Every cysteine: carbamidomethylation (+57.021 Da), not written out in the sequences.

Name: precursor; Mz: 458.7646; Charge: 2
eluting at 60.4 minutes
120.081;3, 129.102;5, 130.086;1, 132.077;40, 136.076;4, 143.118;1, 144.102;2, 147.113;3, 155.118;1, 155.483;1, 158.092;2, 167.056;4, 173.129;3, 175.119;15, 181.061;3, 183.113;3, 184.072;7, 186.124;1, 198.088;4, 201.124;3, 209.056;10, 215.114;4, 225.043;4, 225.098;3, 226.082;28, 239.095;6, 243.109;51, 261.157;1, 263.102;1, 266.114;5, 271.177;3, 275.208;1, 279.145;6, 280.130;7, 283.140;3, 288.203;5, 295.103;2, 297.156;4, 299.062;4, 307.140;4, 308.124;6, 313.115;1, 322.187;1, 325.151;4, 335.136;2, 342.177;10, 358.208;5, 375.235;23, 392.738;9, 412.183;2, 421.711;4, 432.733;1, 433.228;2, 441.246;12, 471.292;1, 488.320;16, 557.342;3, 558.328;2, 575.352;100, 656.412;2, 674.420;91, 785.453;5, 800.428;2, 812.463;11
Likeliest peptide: NQVSLLSR - 0.45; or NQVLSLSR - 0.30
Ions assigned for the first candidate:
158.092  y1-NH3
173.129  int SL-CO
175.119  y1
183.113  int SL-H2O
201.124  int SL
215.114  a2
225.098  b2-H2O
226.082  b2-NH3
243.109  b2
325.151  b3-NH3
342.177  b3
358.208  y3-NH3
375.235  y3
392.738  y7-H2O++
412.183  b4-NH3
471.292  y4-NH3
488.320  y4
557.342  y5-H2O
558.328  y5-NH3
575.352  y5
656.412  y6-H2O
674.420  y6
785.453  y7-NH3

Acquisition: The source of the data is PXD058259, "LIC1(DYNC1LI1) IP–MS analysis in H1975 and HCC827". The biological material was derived from Homo sapiens. Conditions of this sample: strain: NCI-H1975; material: cell lysate immunoprecipitate; extract: anti-V5 immunoprecipitation, in-gel digest. The proteins had been digested by trypsin. Fragmented by HCD.